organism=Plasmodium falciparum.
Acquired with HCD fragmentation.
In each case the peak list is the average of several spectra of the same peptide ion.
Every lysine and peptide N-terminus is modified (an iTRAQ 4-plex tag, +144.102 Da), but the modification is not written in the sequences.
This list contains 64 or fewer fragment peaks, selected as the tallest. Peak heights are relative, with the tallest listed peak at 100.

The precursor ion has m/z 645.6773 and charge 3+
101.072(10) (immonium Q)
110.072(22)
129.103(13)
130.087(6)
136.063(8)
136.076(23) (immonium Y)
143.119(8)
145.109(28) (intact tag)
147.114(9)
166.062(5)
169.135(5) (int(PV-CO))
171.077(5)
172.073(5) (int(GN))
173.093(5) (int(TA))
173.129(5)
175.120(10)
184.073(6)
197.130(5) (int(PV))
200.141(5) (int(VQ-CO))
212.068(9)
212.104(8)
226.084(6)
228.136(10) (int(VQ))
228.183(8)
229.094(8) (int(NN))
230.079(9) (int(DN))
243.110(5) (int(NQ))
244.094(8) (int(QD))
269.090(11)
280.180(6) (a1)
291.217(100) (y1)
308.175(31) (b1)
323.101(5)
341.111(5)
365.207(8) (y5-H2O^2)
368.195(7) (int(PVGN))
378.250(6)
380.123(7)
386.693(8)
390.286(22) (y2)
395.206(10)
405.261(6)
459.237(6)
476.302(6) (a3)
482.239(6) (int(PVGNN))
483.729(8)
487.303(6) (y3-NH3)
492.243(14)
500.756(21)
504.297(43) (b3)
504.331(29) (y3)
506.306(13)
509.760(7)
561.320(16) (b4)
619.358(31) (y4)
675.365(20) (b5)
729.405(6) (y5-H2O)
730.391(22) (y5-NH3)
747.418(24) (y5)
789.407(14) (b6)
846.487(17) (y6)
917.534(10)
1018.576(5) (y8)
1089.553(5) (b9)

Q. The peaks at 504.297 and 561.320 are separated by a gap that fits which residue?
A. Between the peaks lies a gap of 57.023, matching glycine (G), for which the residue mass is 57.021.

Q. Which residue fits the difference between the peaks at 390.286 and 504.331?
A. The distance between the peaks is 114.045, which fits the residue mass of asparagine (N), 114.043.

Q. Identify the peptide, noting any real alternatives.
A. YPVGNNQTAVQDNVK
How sure: very strong, 99%